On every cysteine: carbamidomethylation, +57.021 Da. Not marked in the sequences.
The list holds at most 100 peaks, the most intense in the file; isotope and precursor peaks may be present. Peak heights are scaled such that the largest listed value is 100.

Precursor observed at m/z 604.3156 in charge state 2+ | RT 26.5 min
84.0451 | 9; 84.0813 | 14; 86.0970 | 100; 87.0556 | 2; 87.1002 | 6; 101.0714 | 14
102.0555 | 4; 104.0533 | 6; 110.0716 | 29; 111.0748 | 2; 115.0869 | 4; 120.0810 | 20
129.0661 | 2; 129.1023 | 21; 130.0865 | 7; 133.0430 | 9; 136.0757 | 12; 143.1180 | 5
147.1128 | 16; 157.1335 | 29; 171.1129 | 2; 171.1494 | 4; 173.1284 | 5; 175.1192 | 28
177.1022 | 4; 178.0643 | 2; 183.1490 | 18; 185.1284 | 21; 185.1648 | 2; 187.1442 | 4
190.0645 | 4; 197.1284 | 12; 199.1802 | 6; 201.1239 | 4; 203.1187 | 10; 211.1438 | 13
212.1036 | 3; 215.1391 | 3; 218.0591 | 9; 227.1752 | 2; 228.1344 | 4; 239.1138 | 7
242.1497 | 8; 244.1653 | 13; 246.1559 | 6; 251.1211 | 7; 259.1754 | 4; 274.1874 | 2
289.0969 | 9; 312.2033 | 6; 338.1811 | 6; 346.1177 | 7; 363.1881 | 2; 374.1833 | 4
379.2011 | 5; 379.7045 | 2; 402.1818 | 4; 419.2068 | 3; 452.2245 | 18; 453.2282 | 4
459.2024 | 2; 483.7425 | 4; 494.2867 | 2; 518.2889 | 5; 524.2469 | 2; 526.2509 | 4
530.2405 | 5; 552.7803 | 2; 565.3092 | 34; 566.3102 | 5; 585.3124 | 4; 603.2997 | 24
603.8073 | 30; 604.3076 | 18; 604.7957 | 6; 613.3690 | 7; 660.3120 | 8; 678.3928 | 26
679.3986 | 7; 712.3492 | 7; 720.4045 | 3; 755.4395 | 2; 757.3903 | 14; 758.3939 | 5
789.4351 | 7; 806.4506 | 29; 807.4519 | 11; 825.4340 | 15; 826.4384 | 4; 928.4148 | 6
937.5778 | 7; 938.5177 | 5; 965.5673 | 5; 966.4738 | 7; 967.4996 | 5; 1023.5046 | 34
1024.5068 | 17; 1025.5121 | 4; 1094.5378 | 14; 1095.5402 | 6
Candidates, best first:
  LAGCQIINYR (0.99)
Calculated mass: 1206.6179 Da | Mass error: -1.1 ppm | Matched intensity: 53% | Species: Homo sapiens | Precursor neutral mass: 1206.617 Da | Order not fixed by the main ion series: none
Fragment matches: 84.05 [Imm-Q-NH3], 86.10 [Imm-L/I], 87.06 [Imm-N], 87.10 [Imm-L/I+i], 101.07 [Imm-Q], 129.07 [internal AG], 133.04 [Imm-C(cam)], 136.08 [Imm-Y], 157.13 [a2], 175.12 [y1], 185.13 [b2], 190.06 [internal GC-CO], 199.18 [internal II-CO], 218.06 [internal GC], 227.18 [internal II], 228.13 [internal IN], 242.15 [b3], 289.10 [internal CQ], 338.18 [y2], 346.12 [internal GCQ], 374.18 [a4], 402.18 [b4], 452.22 [y3], 453.23 [y3+i], 459.20 [internal GCQI], 483.74 [y7²⁺], 530.24 [b5], 565.31 [y4], 566.31 [y4+i], 678.39 [y5], 679.40 [y5+i], 789.44 [y6-NH3], 806.45 [y6], 807.45 [y6+i], 966.47 [y7], 1023.50 [y8], 1024.51 [y8+i], 1025.51 [y8+2i], 1094.54 [y9], 1095.54 [y9+i]

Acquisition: The sample originates from Homo sapiens. Experimental condition: run type: fraction series; strain: Hep3B; material: cells; health: hepatocellular carcinoma; method: Q Exactive, data-dependent LC-MS/MS; fraction: fraction 9. Fragmentation = HCD.